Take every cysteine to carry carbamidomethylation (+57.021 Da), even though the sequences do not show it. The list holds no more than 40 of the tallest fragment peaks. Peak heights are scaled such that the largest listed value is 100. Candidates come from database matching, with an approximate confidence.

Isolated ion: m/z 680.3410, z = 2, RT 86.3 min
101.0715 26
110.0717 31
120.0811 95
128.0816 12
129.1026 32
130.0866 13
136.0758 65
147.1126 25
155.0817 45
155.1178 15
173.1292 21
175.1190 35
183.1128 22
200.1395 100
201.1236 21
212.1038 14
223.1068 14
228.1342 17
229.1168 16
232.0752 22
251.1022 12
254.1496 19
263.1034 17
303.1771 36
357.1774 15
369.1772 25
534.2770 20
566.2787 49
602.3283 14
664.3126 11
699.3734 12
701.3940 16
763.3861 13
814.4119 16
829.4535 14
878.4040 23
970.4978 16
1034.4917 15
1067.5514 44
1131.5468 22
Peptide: ACADLQVLADQR
Confidence in the match: 90%
Modifications: only the fixed ones; Chemical formula: C55H94N18O20S; Calculated monoisotopic mass: 1358.6612 Da; Mass error: +4.6 ppm; Matched intensity: 15%; Bond coverage: 6 of 11; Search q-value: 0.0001; Protein match: 3-dehydrosphinganine reductase (CELE_Y37E11AM.3, U4PBL3); Location: 78-89; Precursor neutral mass: 1358.667 Da; Order not fixed by the main ion series: A1-C2, A3-L5, L8-D10
What each peak is: 101.0715 (Imm-Q) | 175.1190 (y1+) | 232.0752 (b2+) | 303.1771 (y2+) | 602.3283 (y5+) | 701.3940 (y6+) | 829.4535 (y7+)
Probable second peptide in the scan: NIPGVDVM[Oxidation]NVER, 2+, precursor 679.84. Ions: 228.1342 (b2+) | 664.3126 (y5+) | 878.4040 (y7+) | 1034.4917 (y9+) | 1131.5468 (y10+)

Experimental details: Species in the dataset: Caenorhabditis elegans and Homo sapiens. Protease: trypsin. The spectra come from Q Exactive HF, and fragmentation was by HCD.